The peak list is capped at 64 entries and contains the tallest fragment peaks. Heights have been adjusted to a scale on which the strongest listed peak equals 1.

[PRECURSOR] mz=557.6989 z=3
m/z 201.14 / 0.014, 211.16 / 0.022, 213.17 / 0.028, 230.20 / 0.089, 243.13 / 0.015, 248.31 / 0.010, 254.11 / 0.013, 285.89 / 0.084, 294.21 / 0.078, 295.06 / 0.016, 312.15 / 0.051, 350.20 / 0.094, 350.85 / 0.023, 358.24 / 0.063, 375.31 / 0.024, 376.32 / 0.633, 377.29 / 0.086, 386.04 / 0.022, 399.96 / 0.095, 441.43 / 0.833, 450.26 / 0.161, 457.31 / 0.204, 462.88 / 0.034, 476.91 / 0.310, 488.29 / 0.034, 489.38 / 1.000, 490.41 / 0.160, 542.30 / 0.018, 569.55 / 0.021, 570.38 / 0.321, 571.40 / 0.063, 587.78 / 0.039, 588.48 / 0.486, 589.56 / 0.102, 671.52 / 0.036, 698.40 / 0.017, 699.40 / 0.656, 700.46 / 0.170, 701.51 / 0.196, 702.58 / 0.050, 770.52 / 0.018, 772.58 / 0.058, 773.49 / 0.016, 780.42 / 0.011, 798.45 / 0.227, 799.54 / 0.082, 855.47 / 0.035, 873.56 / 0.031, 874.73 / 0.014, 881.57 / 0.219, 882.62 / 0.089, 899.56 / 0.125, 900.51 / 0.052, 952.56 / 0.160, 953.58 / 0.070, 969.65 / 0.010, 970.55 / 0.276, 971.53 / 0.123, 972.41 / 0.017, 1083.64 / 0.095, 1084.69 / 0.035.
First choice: [TMT6plex]-QVLEVTALVLK[TMT6plex], probability 0.99
Modified residues: a TMT 6/10/11-plex tag on the N-terminus and a TMT 6/10/11-plex tag on K11
Elemental formula: C72[13C]8H141N15[15N]2O20
Explained intensity: 89%
Cleavages seen: 9 of 10
Source protein: Unconventional myosin-Ia (Myo1a, O88329)
Measured neutral mass: 1670.075 Da
Fragment annotation: y2 = 489.38, b6-H2O++ = 441.43, b4 = 699.40, y1 = 376.32, y3 = 588.48, b3 = 570.38, b7-H2O++ = 476.91, b7 = 970.55, b5 = 798.45, b6-H2O = 881.57, b2 = 457.31, y4 = 701.51, b4 iso1 = 700.46, b6++ = 450.26, y2 iso1 = 490.41, b7-H2O = 952.56, b6 = 899.56, b7 iso1 = 971.53, y3 iso1 = 589.56, b5++ = 399.96, b8 = 1083.64, b4++ = 350.20, b6-H2O iso1 = 882.62, y1 iso1 = 377.29, b3++ or y3-H2O++ = 285.89, b5 iso1 = 799.54, y5 = 772.58, b6 iso1 = 900.51, y4 iso1 = 702.58, a4 = 671.52, y6 = 873.56, y5 iso1 = 773.49, y6 iso1 = 874.73

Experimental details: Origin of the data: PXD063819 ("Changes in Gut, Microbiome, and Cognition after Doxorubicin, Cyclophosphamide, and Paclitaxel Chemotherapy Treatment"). In terms of species, the sample is from Mus musculus. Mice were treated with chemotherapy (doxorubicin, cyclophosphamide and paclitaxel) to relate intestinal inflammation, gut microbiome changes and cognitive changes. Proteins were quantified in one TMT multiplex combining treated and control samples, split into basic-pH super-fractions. Protease: trypsin. Instrument of acquisition: Orbitrap Eclipse. Fragments were measured at unit resolution, so match them within 0.5 m/z.